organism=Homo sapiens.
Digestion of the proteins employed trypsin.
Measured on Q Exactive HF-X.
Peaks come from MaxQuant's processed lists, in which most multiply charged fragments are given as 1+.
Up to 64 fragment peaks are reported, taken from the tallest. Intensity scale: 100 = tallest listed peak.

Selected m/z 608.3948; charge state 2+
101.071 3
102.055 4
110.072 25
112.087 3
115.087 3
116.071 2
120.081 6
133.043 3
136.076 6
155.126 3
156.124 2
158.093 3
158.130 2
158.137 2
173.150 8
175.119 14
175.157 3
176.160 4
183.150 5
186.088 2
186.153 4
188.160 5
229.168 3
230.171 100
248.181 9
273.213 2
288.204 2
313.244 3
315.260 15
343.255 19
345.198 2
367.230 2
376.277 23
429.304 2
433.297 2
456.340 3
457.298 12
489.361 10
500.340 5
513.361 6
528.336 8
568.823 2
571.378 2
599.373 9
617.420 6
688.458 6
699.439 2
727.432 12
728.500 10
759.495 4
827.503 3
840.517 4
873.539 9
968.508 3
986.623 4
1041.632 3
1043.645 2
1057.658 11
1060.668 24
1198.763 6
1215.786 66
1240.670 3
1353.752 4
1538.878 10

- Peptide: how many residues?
  The peptide has 7 residues.

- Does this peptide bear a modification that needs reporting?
  Yes, the peptide carries a TMT 6/10/11-plex tag on the N-terminus and a TMT 6/10/11-plex tag on K7.

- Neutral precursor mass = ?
  1214.775 Da, the result of (m/z minus 1.00728) times 2.

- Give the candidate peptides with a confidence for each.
  #1 (tmt)-LNAAQLK(tmt) (0.99)

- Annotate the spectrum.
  [(101.071, "imm(Q)"), (230.171, "cleaved tag"), (315.260, "a(1)"), (343.255, "b(1)"), (376.277, "y(1)"), (429.304, "a(2)"), (457.298, "b(2)"), (489.361, "y(2)"), (500.340, "a(3)"), (528.336, "b(3)"), (571.378, "a(4)"), (599.373, "b(4)"), (617.420, "y(3)"), (688.458, "y(4)"), (699.439, "a(5)"), (727.432, "b(5)"), (759.495, "y(5)"), (840.517, "b(6)"), (873.539, "y(6)"), (1215.786, "precursor")]

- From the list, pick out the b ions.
  b1, b2, b3, b4, b5 and b6.

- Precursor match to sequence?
  The theoretical m/z is 608.3949, which gives an error of -0.2 ppm.

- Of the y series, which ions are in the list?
  y1, y2, y3, y4, y5 and y6.